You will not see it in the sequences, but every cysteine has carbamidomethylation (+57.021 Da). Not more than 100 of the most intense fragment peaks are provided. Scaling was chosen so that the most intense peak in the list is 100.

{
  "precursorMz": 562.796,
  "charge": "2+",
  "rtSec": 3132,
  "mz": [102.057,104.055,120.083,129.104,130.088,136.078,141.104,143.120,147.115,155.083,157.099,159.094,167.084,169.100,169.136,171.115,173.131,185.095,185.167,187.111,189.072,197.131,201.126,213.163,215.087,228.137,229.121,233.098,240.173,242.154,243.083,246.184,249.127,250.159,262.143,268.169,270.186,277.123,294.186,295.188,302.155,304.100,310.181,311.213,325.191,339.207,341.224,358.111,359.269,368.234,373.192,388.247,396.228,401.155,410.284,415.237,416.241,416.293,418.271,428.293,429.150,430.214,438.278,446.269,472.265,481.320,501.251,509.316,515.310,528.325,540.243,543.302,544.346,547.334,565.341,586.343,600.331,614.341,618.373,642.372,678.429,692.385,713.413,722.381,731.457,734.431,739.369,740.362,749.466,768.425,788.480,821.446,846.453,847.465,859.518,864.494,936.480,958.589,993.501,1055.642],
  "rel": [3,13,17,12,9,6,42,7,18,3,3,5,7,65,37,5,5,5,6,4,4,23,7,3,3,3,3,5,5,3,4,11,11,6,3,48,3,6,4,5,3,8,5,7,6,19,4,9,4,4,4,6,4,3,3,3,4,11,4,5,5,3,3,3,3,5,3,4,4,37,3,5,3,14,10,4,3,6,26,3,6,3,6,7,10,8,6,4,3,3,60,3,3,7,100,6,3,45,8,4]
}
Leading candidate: EMDALFTAVK, almost certain, 99%
Modifications: none
Monoisotopic mass: 1123.5583 Da
Explained intensity: 17%
From protein: Tyrosine recombinase XerC (xerC, A0A5F0MRT4)
Residues: 117-126
Labelled peaks: 147.115 [y1 +K] | 246.184 [y2 +V] | 418.271 [y4 +TA] | 565.341 [y5 +F] | 678.429 [y6 +L] | 749.466 [y7 +A] | 864.494 [y8 +D] | 129.104 [y1-18] | 130.088 [y1-17] | 547.334 [y5-18] | 731.457 [y7-18] | 847.465 [y8-17] | 243.083 [b2-18] | 358.111 [b3-18] | 429.150 [b4-18] | 102.057 [a1] | 233.098 [a2] | 104.055 [imm M] | 120.083 [imm F]

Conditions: The sample: material: bacterial cells; medium: meat simulation medium; time: exponential growth phase. The peptides come from proteins digested with trypsin. The instrument in this experiment was Q Exactive HF-X; ions were fragmented by HCD.